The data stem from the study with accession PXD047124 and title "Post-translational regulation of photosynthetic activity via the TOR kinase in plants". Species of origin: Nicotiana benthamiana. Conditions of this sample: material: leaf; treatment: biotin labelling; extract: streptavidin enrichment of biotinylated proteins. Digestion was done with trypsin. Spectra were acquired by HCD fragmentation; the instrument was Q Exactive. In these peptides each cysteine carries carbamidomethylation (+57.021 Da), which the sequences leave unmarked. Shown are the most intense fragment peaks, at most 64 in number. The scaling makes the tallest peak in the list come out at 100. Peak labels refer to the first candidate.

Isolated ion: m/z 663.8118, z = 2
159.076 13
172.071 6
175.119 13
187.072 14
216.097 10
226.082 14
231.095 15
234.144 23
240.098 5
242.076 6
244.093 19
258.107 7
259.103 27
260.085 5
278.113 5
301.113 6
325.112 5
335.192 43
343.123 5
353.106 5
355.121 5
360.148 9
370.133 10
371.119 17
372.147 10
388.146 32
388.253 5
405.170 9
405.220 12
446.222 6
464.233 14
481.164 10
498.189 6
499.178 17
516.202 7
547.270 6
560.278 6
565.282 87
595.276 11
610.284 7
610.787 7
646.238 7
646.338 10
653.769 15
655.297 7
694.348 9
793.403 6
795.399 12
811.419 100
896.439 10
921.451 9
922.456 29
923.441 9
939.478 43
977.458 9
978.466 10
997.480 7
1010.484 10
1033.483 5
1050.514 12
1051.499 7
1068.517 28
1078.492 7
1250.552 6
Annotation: y2+ +SK at 234.144; y3+ +T at 335.192; y4+ +E at 464.233; y5+ +T at 565.282; y7+ +FV at 811.419; y8+ +Q at 939.478; y9+ +E at 1068.517; b3+ +SGN at 259.103; b4+ +E at 388.146; b5+ +Q at 516.202; y4-H2O+ at 446.222; y5-H2O+ at 547.270; y6-H2O+ at 646.338; y7-H2O+ at 793.403; y8-NH3+ at 922.456; y9-H2O+ at 1050.514; y9-NH3+ at 1051.499; b3-NH3+ at 242.076; b4-H2O+ at 370.133; b4-NH3+ at 371.119; b5-H2O+ at 498.189; b5-NH3+ at 499.178; a4+ at 360.148; precursor-NH3++ at 655.297; GN internal at 172.071; NE-CO internal at 216.097; NE-H2O internal at 226.082; TE internal at 231.095; EQ-H2O internal at 240.098; NE internal at 244.093; EQ internal at 258.107; GNE internal at 301.113; NEQ internal at 372.147
Sequence: SGNEQFVTETSK (almost certain)
Chemical formula: C55H87N15O23
Calculated monoisotopic mass: 1325.6099 Da
Error: -0.7 ppm
Share of listed intensity explained: 71%
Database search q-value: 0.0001
Neutral mass: 1325.609 Da